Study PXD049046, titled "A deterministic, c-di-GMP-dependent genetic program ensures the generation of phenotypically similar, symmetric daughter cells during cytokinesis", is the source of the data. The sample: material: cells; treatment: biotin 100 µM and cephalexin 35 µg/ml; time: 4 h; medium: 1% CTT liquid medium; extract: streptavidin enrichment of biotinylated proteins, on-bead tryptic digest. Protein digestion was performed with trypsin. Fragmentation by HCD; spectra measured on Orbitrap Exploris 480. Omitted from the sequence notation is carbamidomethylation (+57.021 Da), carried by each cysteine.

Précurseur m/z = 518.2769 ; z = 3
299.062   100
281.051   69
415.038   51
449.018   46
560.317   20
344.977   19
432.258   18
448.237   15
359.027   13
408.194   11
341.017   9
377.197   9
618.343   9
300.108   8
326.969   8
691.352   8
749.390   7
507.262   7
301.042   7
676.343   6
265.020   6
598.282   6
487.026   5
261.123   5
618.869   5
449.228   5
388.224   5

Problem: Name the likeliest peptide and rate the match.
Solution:
1. PYFVLELMQGSLR	99%

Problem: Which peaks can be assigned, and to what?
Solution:
| m/z | ion |
|---|---|
| 261.123 | b2 |
| 408.194 | b3 |
| 432.258 | y4 |
| 507.262 | b4 |
| 560.317 | y5 |
| 691.352 | y6 |
| 749.390 | b6 |

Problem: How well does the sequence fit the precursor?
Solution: Error in ppm: -2.0 (calculated m/z 518.2779).

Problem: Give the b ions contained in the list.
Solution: b2, b3, b4 and b6.

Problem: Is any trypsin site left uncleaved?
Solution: No missed sites.

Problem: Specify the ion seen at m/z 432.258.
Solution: Peak m/z 432.258 -> y4: the last 4 residues (GSLR), charge 1+.